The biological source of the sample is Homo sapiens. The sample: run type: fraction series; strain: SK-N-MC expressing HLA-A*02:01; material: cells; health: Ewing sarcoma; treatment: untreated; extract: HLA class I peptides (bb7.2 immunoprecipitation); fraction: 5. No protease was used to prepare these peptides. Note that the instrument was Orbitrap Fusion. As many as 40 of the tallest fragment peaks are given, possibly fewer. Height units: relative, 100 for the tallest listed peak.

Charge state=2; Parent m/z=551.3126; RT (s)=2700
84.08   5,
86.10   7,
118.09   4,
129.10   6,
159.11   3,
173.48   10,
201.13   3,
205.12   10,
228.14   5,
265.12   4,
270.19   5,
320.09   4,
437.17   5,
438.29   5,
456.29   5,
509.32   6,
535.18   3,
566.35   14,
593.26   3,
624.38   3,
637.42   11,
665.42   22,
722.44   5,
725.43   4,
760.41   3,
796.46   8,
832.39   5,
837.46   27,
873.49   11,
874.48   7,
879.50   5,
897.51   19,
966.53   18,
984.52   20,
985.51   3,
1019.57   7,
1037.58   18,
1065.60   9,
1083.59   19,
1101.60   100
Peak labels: imm. K-NH3 = 84.08, imm. L/I = 86.10, y1 = 118.09, y2 = 205.12, b4 = 456.29, b6 = 624.38, b7 = 725.43, b8 = 796.46, b9-H2O = 879.50, b9 = 897.51, b10-H2O = 966.53
Sequence: KVIDPATATSV
Confidence: secure
Modified residues: none
Formula: C48H84N12O17
Precursor error: +2.6 ppm
Cleavages seen: 6 of 10
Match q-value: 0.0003
Protein match: T-complex protein 1 subunit delta (CCT4, P50991)
Position in protein: 193-203
Taxon: Homo sapiens
Precursor neutral mass: 1100.611 Da
Order taken from the database: K1-D4, P5-A6
Likely co-fragmented peptide: RLPAAGVGDM(ox)V, charge 2, m/z 551.29; its peaks: y2 = 265.12, b2 = 270.19, y4 = 437.17, b4 = 438.29, b5 = 509.32, b6 = 566.35, y6 = 593.26, b7 = 665.42, b8 = 722.44, y9 = 832.39, b9 = 837.46